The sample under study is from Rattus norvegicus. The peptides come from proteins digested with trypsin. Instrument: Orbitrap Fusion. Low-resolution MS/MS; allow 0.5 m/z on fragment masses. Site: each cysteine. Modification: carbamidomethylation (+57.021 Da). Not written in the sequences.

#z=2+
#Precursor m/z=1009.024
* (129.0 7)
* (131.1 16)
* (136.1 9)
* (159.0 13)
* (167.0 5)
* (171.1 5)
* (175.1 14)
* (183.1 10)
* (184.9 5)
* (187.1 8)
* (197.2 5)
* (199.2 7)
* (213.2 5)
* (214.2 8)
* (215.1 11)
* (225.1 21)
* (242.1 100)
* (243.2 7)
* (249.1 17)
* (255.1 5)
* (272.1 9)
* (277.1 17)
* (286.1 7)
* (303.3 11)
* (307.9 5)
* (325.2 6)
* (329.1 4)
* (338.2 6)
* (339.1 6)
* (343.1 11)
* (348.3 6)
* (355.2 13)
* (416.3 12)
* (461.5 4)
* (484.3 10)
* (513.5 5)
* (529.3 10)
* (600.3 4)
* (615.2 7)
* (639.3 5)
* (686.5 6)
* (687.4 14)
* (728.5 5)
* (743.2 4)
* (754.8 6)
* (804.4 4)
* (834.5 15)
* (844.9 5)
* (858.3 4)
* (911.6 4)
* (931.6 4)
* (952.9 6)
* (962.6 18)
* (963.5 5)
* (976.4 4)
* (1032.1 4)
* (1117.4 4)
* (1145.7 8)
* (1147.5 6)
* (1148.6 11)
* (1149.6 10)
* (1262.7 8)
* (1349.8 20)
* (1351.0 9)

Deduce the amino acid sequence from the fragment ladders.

The uncharged mass of the precursor at m/z 1009.024 (2+) is 2016.033 Da.

The y series goes from the C-terminus, and its starting value is water plus a proton (19.018):
y1 175.1: +156.1 = R
y2 303.3: +128.2 = K/Q
y3 416.3: +113.0 = L/I
y4 529.3: +113.0 = L/I
y5 600.3: +71.0 = A
y6 687.4: +87.1 = S
y7 834.5: +147.1 = F
y8 962.6: +128.1 = K/Q
y? 1148.6: +186.0 = a gap (could be W, or A + D, or E + G, or S + V, in either order)
y? 1262.7: +114.1 = N
y? 1349.8: +87.1 = S
Whole peptide (MH+) minus the last y ion: 667.2 = residues not identified by this step

b ladder from the N-terminus, baseline proton = 1.007:
b2 242.1: +241.1 = a gap (could be K/Q + L/I, in either order)
b3 355.2: +113.1 = L/I

Across the two ladders, b 355.2 to the complement of y 1349.8: 313.0 = residues not identified by this step

Partial sequence: [241.1 Da]L[313.0 Da]SN[186.0 Da](K/Q)FSALL(K/Q)R. Mass does not tell L from I, so L stands for either.

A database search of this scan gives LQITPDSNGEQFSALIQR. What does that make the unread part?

241.1: LQ, 241.143 by calculation
313.0: TPD, 313.127 by calculation
186.0: GE, 186.064 by calculation
The peptide's calculated mass is 2016.028 Da.

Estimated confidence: 99%
Assigned peaks: 175.1 y1 | 303.3 y2 | 416.3 y3 | 529.3 y4 | 600.3 y5 | 687.4 y6 | 834.5 y7 | 962.6 y8 | 1148.6 y10 | 1262.7 y11 | 1349.8 y12 | 242.1 b2 | 355.2 b3 | 286.1 y2-NH3 | 225.1 b2-NH3 | 338.2 b3-NH3 | 214.2 a2 | 963.5 y8 isotope | 1149.6 y10 isotope